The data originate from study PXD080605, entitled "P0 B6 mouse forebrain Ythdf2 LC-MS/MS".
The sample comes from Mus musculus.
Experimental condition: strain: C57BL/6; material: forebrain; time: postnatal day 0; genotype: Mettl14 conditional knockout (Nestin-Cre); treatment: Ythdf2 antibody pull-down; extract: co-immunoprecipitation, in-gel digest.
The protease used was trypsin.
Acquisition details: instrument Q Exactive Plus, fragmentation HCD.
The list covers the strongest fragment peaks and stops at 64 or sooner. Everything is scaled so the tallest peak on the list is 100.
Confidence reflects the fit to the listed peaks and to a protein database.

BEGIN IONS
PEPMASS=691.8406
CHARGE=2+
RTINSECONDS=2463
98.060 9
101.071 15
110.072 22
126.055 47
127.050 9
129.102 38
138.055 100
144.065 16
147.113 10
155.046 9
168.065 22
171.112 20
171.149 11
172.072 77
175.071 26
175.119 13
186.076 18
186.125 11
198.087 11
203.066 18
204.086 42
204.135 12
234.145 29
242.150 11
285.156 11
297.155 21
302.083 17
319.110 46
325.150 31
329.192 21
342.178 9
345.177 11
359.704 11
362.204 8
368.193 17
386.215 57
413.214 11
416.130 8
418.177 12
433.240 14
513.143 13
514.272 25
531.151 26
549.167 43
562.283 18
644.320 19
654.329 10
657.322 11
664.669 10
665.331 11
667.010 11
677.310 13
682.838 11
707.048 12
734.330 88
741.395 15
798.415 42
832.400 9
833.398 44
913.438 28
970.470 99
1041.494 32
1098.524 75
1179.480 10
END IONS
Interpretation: GGGLGQGVQGD(+57.02)AGPR
Probability correct: 30%
Could also be: n/a
Observed mass: 1381.667 Da
Peaks accounted for: 101.071 -> imm(Q); 172.072 -> b3; 175.119 -> y1; 285.156 -> b4; 329.192 -> y3; 342.178 -> b5; 654.329 -> y14-H2O++; 682.838 -> p-H2O++; 913.438 -> y9; 1041.494 -> y10; 1098.524 -> y11